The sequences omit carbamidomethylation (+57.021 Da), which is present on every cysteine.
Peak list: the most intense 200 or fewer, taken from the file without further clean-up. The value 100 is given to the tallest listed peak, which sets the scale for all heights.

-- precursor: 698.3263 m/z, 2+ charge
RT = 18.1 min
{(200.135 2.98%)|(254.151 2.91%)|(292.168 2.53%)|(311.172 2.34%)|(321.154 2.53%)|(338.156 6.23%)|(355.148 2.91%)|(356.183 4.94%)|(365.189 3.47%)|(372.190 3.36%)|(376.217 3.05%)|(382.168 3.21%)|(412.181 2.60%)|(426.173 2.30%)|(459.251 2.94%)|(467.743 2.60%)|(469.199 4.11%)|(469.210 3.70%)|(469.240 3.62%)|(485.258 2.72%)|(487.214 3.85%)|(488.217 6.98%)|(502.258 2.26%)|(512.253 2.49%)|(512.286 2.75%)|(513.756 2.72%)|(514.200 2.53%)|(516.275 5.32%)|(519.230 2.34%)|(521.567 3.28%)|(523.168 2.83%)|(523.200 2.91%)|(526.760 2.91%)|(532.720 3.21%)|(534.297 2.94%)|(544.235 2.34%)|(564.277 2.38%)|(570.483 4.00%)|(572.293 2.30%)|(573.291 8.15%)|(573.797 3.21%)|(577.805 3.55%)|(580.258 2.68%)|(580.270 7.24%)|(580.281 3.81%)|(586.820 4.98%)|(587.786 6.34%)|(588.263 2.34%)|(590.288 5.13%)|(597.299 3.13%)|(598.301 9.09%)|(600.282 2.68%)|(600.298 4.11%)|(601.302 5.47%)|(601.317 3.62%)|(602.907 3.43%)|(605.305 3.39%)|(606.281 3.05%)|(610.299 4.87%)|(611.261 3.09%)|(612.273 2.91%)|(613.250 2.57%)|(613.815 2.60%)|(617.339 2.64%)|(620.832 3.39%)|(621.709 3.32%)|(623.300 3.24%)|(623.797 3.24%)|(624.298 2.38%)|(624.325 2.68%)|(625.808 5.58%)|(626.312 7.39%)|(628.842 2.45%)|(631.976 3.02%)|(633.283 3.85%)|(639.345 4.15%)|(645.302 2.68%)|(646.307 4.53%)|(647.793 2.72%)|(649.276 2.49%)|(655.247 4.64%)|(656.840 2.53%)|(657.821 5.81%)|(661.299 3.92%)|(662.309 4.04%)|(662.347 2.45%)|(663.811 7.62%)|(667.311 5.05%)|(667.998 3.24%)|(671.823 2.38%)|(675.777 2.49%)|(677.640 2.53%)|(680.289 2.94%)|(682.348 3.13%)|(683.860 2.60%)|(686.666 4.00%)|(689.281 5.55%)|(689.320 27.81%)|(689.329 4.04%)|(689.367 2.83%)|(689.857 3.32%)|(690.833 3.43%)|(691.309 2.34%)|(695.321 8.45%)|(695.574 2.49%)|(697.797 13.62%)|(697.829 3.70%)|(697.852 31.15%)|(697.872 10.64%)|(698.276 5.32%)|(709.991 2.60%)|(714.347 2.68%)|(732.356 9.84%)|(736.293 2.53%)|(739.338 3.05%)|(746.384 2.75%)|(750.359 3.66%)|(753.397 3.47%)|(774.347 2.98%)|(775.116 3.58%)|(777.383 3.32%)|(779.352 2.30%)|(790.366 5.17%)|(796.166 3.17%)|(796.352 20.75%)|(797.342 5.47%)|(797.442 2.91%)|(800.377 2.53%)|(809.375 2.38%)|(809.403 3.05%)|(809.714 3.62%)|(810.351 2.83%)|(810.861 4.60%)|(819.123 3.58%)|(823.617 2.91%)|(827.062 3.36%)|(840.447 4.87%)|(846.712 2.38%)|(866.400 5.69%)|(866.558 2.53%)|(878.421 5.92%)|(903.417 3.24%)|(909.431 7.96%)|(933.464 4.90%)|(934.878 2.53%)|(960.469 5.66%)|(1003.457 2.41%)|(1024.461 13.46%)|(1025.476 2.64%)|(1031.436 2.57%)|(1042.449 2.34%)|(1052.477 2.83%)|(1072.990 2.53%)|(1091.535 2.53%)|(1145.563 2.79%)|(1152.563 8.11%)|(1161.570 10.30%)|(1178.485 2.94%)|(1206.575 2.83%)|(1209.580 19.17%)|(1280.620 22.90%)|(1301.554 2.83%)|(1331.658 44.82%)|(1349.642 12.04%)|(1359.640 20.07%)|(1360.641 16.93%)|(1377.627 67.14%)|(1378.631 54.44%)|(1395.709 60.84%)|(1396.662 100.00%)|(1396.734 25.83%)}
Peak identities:
ion	m/z
y(3)	365.189
y(6)	580.281
y(8)	796.352
y(9)	909.431
y(10)	1024.461
y(11)	1152.563
y(12)	1209.580
y(12)(2+)	605.305
y(13)	1280.620
b(4)	372.190
b(5)	487.214
b(6)	600.298
b(9)	903.417
b(12)	1178.485
y(6)-CH4SO	516.275
y(7)-H2O	691.309
y(8)-CH4SO	732.356
y(10)-CH4SO	960.469
y(12)-CH4SO(2+)	573.291
b(5)-H2O	469.199
prec-H2O(2+)	689.320
y(12)-CH4SO(2+) isotope	573.797
Peptide: DAGKDISESGAM[Oxidation]AK
P(correct): 99%
Alternatives: none
Formula: C55H94N16O24S | Theoretical neutral mass: 1394.6348 Da | Precursor mass error: +2.4 ppm | Matched intensity: 17% | Bond coverage: 10 of 13 | Residues the ladder does not order: S7-E8, G10-A11, A13-K14

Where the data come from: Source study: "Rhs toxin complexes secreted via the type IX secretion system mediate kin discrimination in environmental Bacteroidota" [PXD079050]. The sample was sourced from Chryseobacterium nematophagum. Conditions of this sample: material: culture supernatant (secreted proteins); time: overnight culture; extract: TCA precipitation. The proteins were cleaved with trypsin. MS instrument: timsTOF HT.